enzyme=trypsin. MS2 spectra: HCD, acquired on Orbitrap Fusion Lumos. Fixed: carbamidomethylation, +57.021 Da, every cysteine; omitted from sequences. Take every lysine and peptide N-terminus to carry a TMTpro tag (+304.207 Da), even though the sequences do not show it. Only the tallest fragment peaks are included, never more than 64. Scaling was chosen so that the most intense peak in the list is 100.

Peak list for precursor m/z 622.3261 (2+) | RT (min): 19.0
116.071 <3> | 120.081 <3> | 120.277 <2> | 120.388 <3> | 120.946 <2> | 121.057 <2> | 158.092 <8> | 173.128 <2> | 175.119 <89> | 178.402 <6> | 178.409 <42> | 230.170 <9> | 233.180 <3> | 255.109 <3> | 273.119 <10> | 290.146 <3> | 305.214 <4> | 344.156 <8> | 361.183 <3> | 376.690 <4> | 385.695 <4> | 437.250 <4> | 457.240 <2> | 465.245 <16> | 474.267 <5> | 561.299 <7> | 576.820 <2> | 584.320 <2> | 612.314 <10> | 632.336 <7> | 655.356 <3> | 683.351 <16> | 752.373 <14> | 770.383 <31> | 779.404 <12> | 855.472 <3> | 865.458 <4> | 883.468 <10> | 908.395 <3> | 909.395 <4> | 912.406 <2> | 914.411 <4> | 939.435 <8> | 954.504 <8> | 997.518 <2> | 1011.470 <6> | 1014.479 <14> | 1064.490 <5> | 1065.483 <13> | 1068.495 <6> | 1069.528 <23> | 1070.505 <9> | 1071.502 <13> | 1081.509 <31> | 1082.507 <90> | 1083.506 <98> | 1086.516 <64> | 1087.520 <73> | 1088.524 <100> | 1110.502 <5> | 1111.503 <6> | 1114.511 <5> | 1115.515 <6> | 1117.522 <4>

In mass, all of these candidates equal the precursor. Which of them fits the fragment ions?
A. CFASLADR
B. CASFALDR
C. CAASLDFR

Answer: A (CFASLADR).

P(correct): 99%
Annotation: 175.119: y1 | 290.146: y2 | 361.183: y3 | 474.267: y4 | 561.299: y5 | 632.336: y6 | 779.404: y7 | 465.245: b1 | 612.314: b2 | 683.351: b3 | 770.383: b4 | 883.468: b5 | 954.504: b6 | 1069.528: b7 | 158.092: y1-17 | 273.119: y2-17 | 344.156: y3-17 | 457.240: y4-17 | 752.373: b4-18 | 865.458: b5-18 | 437.250: a1 | 584.320: a2 | 655.356: a3 | 855.472: a5 | 120.081: imm(F) | 305.214: intact tag